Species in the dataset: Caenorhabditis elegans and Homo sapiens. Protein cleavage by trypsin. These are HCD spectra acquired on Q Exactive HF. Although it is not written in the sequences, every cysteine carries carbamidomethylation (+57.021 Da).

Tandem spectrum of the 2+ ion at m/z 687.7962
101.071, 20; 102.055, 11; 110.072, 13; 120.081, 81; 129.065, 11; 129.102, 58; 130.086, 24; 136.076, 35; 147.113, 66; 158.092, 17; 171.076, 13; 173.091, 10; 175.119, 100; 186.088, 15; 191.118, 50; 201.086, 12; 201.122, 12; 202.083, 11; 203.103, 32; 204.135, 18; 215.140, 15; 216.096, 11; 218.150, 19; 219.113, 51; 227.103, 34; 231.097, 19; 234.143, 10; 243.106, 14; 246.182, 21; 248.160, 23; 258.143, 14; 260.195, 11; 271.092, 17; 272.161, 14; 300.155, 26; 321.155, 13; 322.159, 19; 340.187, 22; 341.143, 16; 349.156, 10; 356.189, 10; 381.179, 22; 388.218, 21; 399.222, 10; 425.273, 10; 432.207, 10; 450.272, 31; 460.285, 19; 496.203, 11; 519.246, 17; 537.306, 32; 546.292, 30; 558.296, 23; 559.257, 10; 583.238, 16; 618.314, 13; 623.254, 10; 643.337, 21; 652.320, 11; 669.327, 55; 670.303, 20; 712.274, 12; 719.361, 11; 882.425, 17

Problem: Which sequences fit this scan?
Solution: FATSQQESN(+0.98)SM(+15.99)K [99%]

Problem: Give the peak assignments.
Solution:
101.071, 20 imm(Q); 102.055, 11 imm(E); 110.072, 13 none; 120.081, 81 imm(F); 129.065, 11 none; 129.102, 58 y1-H2O; 130.086, 24 y1-NH3; 136.076, 35 none; 147.113, 66 y1; 158.092, 17 none; 171.076, 13 none; 173.091, 10 none; 175.119, 100 none; 186.088, 15 none; 191.118, 50 a2; 201.086, 12 none; 201.122, 12 none; 202.083, 11 none; 203.103, 32 none; 204.135, 18 none; 215.140, 15 none; 216.096, 11 none; 218.150, 19 none; 219.113, 51 b2; 227.103, 34 none; 231.097, 19 none; 234.143, 10 none; 243.106, 14 none; 246.182, 21 none; 248.160, 23 none; 258.143, 14 none; 260.195, 11 none; 271.092, 17 none; 272.161, 14 none; 300.155, 26 none; 321.155, 13 none; 322.159, 19 none; 340.187, 22 none; 341.143, 16 none; 349.156, 10 none; 356.189, 10 none; 381.179, 22 y3; 388.218, 21 none; 399.222, 10 none; 425.273, 10 none; 432.207, 10 y4-CH4SO; 450.272, 31 none; 460.285, 19 none; 496.203, 11 y4; 519.246, 17 none; 537.306, 32 none; 546.292, 30 none; 558.296, 23 none; 559.257, 10 none; 583.238, 16 y5; 618.314, 13 none; 623.254, 10 none; 643.337, 21 none; 652.320, 11 none; 669.327, 55 none; 670.303, 20 none; 712.274, 12 y6; 719.361, 11 none; 882.425, 17 none

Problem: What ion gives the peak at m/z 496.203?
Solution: m/z 496.203 is identified as y4, representing the last 4 residues (NSMK), charge 1+.